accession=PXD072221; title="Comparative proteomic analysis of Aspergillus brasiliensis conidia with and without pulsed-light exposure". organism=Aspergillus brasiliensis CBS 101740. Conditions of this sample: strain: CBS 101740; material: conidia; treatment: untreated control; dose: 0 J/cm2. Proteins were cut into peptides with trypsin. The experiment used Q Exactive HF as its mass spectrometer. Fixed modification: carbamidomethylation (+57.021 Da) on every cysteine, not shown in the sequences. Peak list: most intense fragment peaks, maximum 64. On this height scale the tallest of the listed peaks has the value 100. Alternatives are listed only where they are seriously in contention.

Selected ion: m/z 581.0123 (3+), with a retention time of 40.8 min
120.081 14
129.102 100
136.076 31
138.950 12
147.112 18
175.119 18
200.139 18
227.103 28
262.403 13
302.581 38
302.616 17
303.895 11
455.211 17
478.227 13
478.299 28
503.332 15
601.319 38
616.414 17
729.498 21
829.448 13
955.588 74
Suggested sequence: AKVASETVPEILSLRK
Chance of being right: 90%
Chemical formula: C77H137N21O24
Precursor mass error: +0.3 ppm
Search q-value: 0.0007
Protein match: Serine hydroxymethyltransferase (ASPBRDRAFT_43425, A0A1L9UK25)
Residues: 443-458
Organism: Aspergillus brasiliensis
Neutral mass: 1740.015 Da
Ions assigned: y1-H2O = 129.102, y1 = 147.112, b2 = 200.139, y8++ = 478.299, y4 = 503.332, y5 = 616.414, y6 = 729.498, y8 = 955.588